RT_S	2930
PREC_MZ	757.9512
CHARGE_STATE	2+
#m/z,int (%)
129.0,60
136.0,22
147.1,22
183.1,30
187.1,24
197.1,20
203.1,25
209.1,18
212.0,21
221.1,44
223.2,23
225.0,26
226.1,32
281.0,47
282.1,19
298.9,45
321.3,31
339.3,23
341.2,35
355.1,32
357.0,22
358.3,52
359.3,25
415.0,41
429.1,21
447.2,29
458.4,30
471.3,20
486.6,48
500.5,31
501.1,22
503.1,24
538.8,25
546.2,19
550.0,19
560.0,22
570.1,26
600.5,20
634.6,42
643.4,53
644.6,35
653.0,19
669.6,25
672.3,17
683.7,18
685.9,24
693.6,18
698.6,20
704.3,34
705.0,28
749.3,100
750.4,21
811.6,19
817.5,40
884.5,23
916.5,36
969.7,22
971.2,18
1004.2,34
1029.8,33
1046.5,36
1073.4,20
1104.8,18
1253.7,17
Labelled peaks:
mz,ion
129.0,y1-18
147.1,y1
209.1,b2-17
226.1,b2
321.3,b3-18
339.3,b3
447.2,y4
458.4,a4
546.2,y5
698.6,b6
704.3,y7
749.3,p-18^2
811.6,b7
817.5,y8
916.5,y9
969.7,b9
1029.8,y10
1253.7,b12
First choice: KPLFIVLSAVGQDK
Est. probability: 0.99
Formula: C71H119N17O19 | Monoisotopic mass: 1513.8868 Da | Mass error: +0.7 ppm | Explained intensity: 31% | Cleavages seen: 10 of 13 | Taxon: Ruminiclostridium cellulolyticum | Measured neutral mass: 1513.888 Da

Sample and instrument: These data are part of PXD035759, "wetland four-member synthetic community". Experimental condition: organism: Ruminiclostridium cellulolyticum + Desulfovibrio vulgaris + Methanospirillum hungatei + Methanosaeta concilii; strain: H10 + Hildenborough + JF-1 + GP6; material: cells (quad-culture cell pellet); medium: modified VM medium with 10 g/L cellulose. Protein cleavage by trypsin. Mass spectrometer LTQ Orbitrap Elite, fragmentation HCD. Fragments were measured at unit resolution, so match them within 0.5 m/z.